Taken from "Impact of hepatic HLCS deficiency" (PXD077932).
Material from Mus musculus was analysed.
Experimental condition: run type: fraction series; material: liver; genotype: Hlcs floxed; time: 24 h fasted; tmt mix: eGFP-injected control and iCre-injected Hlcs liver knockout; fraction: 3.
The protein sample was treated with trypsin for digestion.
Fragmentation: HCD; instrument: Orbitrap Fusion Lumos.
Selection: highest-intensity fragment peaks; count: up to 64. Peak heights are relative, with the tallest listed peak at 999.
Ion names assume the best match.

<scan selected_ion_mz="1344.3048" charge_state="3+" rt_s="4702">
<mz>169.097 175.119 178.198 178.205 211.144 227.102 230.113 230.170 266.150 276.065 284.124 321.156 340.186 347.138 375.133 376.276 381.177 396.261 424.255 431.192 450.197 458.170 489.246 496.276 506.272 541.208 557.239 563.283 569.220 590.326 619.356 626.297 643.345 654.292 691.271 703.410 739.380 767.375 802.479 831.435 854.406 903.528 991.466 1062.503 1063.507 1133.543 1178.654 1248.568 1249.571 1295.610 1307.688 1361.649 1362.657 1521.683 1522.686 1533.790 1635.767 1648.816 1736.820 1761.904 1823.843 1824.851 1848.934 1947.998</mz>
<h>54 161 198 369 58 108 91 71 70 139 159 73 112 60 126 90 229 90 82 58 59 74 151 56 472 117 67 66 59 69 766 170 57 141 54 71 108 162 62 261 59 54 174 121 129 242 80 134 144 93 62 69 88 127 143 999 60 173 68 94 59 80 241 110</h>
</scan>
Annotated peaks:
- y1, 175.119
- y4, 506.272
- y5, 619.356
- y7, 831.435
- y8, 991.466
- y9, 1062.503
- y10, 1133.543
- y11, 1248.568
- y12, 1361.649
- y13, 1521.683
- b2, 276.065
- b3, 375.133
- b6, 691.271
- y2-NH3, 321.156
- y4-NH3, 489.246
- b4-H2O, 458.170
- a3, 347.138
- internal-PPA, 266.150
- internal-PAD, 284.124
- internal-PPAD, 381.177
- internal-PLGGV, 424.255
- internal-PPADC[+57.0215], 541.208
- internal-PADC[+57.0215]L, 557.239
- internal-PPADC[+57.0215]L, 654.292
- y9 isotope, 1063.507
- y11 isotope, 1249.571
- y12 isotope, 1362.657
- y13 isotope, 1522.686
Ranking:
1. C[+57.0215]DVTQSQPLGGVSLPPADC[+57.0215]LLSTLC[+57.0215]LDAAC[+57.0215]PDLPAYR (fairly confident, 90%)
Mods: carbamidomethylation on C1, carbamidomethylation on C19, carbamidomethylation on C25 and carbamidomethylation on C30; Elemental formula: C171H276N46O58S4; Matched intensity: 51%; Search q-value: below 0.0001; Protein: Nicotinamide N-methyltransferase (Nnmt, O55239); Organism: Mus musculus; Precursor neutral mass: 4029.893 Da; Order taken from the database: C1-D2, T4-S6, Q7-L24, P31-D32, P34-Y36